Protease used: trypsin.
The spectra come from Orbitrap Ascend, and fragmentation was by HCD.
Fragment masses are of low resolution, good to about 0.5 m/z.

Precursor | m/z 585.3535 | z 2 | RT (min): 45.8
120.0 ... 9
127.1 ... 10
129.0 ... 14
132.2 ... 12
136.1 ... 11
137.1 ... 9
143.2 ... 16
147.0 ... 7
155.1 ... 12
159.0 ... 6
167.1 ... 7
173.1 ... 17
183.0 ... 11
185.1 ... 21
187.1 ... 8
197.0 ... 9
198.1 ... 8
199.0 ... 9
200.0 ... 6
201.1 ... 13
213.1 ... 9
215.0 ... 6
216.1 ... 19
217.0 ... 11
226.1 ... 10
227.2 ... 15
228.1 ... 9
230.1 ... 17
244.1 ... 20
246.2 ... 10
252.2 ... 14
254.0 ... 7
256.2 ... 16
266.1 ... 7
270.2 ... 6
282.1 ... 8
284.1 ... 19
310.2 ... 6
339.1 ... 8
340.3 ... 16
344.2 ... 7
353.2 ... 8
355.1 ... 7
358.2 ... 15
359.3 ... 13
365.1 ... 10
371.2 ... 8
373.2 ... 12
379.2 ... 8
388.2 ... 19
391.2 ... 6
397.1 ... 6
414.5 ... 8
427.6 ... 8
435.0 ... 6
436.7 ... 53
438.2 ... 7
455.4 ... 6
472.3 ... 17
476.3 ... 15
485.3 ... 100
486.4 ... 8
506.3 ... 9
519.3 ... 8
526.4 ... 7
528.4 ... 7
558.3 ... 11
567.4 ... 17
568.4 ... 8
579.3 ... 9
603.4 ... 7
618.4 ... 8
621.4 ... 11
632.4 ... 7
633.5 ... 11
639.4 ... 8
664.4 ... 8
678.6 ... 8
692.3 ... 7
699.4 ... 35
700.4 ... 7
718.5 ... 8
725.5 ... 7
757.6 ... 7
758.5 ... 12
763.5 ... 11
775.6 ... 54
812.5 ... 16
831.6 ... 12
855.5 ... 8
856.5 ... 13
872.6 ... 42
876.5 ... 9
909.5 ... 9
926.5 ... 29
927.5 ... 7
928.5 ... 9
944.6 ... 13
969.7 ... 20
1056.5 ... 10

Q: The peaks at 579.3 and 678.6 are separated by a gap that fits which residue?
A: Taking the difference yields 99.3, in agreement with valine (V), residue mass 99.1.

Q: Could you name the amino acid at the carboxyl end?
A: Lysine (K).

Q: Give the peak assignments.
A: [(155.1, "y1"), (252.2, "y2"), (353.2, "y3"), (579.3, "y5"), (678.6, "y6"), (775.6, "y7"), (872.6, "y8"), (436.7, "y8++"), (969.7, "y9"), (485.3, "y9++"), (201.1, "b2"), (757.6, "y7-H2O"), (758.5, "y7-NH3"), (855.5, "y8-NH3"), (183.0, "b2-H2O"), (173.1, "a2"), (270.2, "a3")]

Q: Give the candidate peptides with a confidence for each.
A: EAPPPVLLTPK(+8)
How sure: 99%

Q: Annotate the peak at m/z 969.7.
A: At m/z 969.7: y9, corresponding to the last 9 residues (PPPVLLTPK), charge 1+.

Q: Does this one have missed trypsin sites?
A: Zero.

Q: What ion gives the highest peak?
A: At m/z 485.3: y9++, corresponding to the last 9 residues (PPPVLLTPK), charge 2+.

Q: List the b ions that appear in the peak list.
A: b2.